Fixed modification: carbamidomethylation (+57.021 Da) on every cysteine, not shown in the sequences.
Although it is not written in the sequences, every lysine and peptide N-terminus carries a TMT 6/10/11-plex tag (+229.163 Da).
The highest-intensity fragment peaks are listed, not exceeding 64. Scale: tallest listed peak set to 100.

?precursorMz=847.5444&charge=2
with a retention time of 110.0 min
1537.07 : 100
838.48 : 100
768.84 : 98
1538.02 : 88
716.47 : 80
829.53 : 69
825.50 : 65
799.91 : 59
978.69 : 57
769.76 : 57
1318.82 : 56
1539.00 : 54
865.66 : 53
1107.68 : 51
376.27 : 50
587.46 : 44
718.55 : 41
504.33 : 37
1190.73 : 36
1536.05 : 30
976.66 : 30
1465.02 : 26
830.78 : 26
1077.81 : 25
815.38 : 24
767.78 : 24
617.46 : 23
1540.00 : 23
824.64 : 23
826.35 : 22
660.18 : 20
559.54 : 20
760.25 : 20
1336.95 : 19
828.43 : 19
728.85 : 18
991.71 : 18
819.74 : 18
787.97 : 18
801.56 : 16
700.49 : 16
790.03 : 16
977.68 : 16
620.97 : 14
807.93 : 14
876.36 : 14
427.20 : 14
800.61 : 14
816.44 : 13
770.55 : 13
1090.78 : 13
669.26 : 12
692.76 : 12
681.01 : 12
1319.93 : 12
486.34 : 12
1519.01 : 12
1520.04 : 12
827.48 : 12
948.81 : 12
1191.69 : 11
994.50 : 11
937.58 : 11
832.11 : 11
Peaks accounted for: y1 = 376.27 | y2-H2O = 486.34 | y2 = 504.33 | a1 = 559.54 | b1 = 587.46 | y3 = 617.46 | y4-H2O = 700.49 | b2 = 716.47 | y4 = 718.55 | a3 = 801.56 | b3 = 829.53 | prec-H2O 2+ = 838.48 | y5 = 865.66 | b4 = 976.66 | b4 M+1 = 977.68 | y6 = 978.69 | b5 = 1077.81 | y7 = 1107.68 | b6 = 1190.73 | b6 M+1 = 1191.69 | b7 = 1318.82 | b7 M+1 = 1319.93
Sequence: KEIFTLQK (prob. 99%)
Modifications: only the fixed ones; Elemental formula: C71[13C]12H139N14[15N]3O19; Matched intensity: 44%; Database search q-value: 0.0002; From protein: Uveal autoantigen with coiled-coil domains and ankyrin repeats (UACA, Q9BZF9); Species: Homo sapiens; Observed mass: 1693.074 Da

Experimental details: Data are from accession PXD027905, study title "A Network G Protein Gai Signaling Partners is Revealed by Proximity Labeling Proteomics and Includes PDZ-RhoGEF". Sampled organism(s): Homo sapiens. Enzymatic digestion was performed using trypsin. The spectra come from Orbitrap Fusion, and fragmentation was by CID. The fragment scans are low resolution (about ±0.5 m/z).